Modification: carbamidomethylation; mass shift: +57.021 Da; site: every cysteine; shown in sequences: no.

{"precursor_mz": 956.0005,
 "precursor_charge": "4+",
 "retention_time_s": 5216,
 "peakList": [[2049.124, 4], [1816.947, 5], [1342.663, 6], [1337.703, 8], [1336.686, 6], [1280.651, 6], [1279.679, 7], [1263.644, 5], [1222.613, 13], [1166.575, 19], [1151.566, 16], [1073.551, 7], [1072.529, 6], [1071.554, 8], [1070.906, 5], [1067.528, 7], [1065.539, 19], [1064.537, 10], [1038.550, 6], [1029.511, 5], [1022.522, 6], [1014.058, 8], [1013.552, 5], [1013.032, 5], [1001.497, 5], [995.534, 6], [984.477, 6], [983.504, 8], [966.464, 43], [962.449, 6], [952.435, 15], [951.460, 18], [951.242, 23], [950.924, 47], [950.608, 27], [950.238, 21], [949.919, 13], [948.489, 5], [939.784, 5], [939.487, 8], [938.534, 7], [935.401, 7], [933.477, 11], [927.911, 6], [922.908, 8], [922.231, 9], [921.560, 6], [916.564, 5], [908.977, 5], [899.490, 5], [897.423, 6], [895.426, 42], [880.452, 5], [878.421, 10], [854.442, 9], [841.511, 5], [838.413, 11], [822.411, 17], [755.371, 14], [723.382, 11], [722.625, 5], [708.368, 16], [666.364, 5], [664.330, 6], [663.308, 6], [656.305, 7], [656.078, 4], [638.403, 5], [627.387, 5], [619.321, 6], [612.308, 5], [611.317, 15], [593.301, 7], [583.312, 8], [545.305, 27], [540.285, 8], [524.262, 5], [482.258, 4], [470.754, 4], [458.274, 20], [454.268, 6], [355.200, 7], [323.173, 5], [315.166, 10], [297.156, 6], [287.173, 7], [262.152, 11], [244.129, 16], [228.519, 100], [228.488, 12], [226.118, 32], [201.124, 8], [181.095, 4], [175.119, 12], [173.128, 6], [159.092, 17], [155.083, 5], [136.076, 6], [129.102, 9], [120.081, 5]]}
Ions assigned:
m/z 175.119: y1 +R
m/z 262.152: y2 +S
m/z 458.274: y4 +PV
m/z 545.305: y5 +S
m/z 822.411: y7 +NY
m/z 951.460: y8 +E
m/z 1064.537: y9 +L
m/z 1151.566: y10 +S
m/z 1222.613: y11 +A
m/z 1816.947: y17
m/z 908.977: y17²⁺
m/z 1038.550: y28³⁺
m/z 1070.906: y29³⁺ +P
m/z 244.129: b3 +ATA
m/z 315.166: b4 +A
m/z 540.285: b7 +PAG
m/z 611.317: b8 +A
m/z 708.368: b9 +P
m/z 933.477: b11 +PQ
m/z 524.262: y9-NH3²⁺
m/z 155.083: b2-H2O
m/z 226.118: b3-H2O
m/z 297.156: b4-H2O
m/z 593.301: b8-H2O
m/z 287.173: a4
m/z 323.173: int(PPQ)
m/z 454.268: int(KLPN[Deamidated])
m/z 482.258: int(PN[Deamidated]GLV)
m/z 663.308: int(PPQPQD)
m/z 120.081: immonium F
m/z 136.076: immonium Y
Best candidate: ATAAPAGAPPQPQDLEFTKLPN[Deamidated]GLVIASLENYSPVSR (prob. 75%)

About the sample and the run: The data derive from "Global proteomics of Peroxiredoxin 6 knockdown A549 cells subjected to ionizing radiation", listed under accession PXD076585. Taxonomy: Homo sapiens. Sample conditions: strain: A549; material: cells. Proteins were cut into peptides with trypsin. Instrument = Orbitrap Exploris 480; fragmentation = HCD.